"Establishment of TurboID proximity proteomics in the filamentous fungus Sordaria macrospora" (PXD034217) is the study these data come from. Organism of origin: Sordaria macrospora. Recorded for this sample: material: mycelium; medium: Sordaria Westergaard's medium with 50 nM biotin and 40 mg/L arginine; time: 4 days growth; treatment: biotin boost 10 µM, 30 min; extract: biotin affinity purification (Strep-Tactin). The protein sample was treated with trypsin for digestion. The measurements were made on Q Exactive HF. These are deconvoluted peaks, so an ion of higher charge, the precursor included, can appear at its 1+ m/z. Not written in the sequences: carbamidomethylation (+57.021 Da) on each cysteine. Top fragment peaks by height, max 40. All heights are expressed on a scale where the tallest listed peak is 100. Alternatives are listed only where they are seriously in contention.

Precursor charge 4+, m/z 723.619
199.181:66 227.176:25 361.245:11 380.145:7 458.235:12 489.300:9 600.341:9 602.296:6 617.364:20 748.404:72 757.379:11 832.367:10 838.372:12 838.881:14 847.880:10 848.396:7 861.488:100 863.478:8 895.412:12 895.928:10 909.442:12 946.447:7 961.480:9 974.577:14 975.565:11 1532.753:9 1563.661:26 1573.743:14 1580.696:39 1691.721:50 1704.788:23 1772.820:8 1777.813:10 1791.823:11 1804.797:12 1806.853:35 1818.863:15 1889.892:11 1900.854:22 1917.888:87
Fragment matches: 361.245 -> y3; 489.300 -> y4; 617.364 -> y5; 748.404 -> y6; 861.488 -> y7; 974.577 -> y8; 1573.743 -> y13; 1704.788 -> y14; 909.442 -> y15^2; 227.176 -> b2; 961.480 -> b8; 1917.888 -> b16; 600.341 -> y5-NH3; 1772.820 -> b15-NH3; 1900.854 -> b16-NH3; 199.181 -> a2; 1889.892 -> a16; 380.145 -> internal YDT
Call: LLYDTLQNILMGYDNQIIMQQTLK with a sodium ion in place of a proton (+21.982 Da) (unlocalised)
Est. probability: 40%
Measured neutral mass: 2890.447 Da